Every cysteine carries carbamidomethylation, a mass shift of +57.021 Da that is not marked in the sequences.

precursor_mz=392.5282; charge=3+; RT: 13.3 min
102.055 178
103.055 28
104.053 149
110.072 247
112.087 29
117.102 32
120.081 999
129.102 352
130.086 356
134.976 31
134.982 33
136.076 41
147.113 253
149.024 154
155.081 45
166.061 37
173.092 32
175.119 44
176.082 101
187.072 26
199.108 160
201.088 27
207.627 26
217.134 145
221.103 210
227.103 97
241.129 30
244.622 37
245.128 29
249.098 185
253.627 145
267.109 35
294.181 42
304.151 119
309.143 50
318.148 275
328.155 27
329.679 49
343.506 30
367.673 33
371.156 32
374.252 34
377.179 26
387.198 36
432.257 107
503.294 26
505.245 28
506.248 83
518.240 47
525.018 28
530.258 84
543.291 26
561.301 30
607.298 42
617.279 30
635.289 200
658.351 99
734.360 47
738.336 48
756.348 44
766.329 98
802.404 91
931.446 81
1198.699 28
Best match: FPEGSPEERK
Chance of being right: 0.99
Modified residues: none
Chemical formula: C51H78N14O18
Matched intensity: 46%
Cleavages seen: 7 of 9
Protein: Protein-glutamine gamma-glutamyltransferase 4 (Tgm4, Q8BZH1)
Protein positions: 427-436
Organism: Mus musculus
Order taken from the database: G4-S5, E8-R9
Ions assigned: 102.055 Imm-E; 112.087 Imm-R-NH3; 120.081 Imm-F; 129.102 y1-H2O; 130.086 y1-NH3; 147.113 y1; 207.627 y3-H2O^2; 217.134 a2; 245.128 b2; 329.679 y5^2; 343.506 y9^3; 371.156 internal PEGS; 432.257 y3; 543.291 y4-H2O; 561.301 y4; 658.351 y5; 802.404 y7; 931.446 y8

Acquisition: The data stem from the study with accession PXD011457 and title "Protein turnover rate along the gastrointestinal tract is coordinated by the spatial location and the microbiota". The sample was taken from Mus musculus. Sample conditions: treatment: germ-free. Enzymatic digestion was performed using trypsin. Fragment ions were generated by HCD.